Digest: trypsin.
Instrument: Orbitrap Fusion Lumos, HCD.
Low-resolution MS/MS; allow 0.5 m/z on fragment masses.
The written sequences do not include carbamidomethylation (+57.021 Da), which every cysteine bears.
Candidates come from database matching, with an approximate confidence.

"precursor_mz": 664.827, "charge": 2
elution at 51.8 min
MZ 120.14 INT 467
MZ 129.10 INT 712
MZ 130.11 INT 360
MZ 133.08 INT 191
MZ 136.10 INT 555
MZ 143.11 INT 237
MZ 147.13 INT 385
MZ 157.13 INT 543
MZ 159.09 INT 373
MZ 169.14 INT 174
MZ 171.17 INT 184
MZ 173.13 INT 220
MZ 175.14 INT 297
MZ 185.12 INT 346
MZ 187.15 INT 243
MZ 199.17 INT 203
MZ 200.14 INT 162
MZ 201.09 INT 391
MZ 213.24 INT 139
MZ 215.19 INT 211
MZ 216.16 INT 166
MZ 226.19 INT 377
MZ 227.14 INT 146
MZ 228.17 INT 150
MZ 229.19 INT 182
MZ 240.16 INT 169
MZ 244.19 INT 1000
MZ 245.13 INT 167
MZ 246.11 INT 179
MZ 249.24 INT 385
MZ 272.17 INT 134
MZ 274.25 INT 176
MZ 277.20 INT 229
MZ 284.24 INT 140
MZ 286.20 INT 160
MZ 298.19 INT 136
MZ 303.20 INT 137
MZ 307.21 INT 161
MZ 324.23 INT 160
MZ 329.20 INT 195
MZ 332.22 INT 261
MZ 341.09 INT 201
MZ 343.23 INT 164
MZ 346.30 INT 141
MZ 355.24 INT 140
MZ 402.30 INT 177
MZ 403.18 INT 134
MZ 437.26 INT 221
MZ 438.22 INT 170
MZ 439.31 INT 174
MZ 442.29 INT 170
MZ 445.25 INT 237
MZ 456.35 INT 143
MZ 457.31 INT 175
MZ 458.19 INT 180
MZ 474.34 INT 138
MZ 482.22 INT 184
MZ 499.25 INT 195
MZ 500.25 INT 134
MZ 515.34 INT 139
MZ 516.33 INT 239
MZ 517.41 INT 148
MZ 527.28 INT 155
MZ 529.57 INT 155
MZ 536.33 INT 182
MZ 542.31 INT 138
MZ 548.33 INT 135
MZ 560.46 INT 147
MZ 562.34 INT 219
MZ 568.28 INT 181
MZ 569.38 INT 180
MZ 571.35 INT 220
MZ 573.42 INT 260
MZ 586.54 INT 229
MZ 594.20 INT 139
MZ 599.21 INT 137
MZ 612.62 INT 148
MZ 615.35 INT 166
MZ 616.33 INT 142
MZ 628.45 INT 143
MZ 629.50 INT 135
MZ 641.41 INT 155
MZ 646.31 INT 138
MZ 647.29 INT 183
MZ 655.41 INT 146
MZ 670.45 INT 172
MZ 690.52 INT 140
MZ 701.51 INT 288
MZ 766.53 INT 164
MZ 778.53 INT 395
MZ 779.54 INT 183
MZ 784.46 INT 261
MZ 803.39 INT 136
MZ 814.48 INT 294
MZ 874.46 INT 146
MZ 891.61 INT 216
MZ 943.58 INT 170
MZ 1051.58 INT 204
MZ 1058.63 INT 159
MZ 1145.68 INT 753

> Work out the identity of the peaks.
129.10 → y1-18
147.13 → y1
159.09 → imm W
226.19 → y2-18 or b2-18
244.19 → y2 or b2
341.09 → b3-18
343.23 → y3
439.31 → y4-17
456.35 → y4
527.28 → b4-18
571.35 → y5
670.45 → y6
784.46 → y7

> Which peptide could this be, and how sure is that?
ENDWNVDLVPK, 0.98

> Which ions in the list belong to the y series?
y1, y3, y4, y5, y6 and y7.

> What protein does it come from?
Rab GDP dissociation inhibitor (A0A913XNJ2), residues 78 to 88.

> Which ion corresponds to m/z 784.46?
m/z 784.46 is y7: the last 7 residues (NVDLVPK), charge 1+.

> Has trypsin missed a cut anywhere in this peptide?
No site was missed.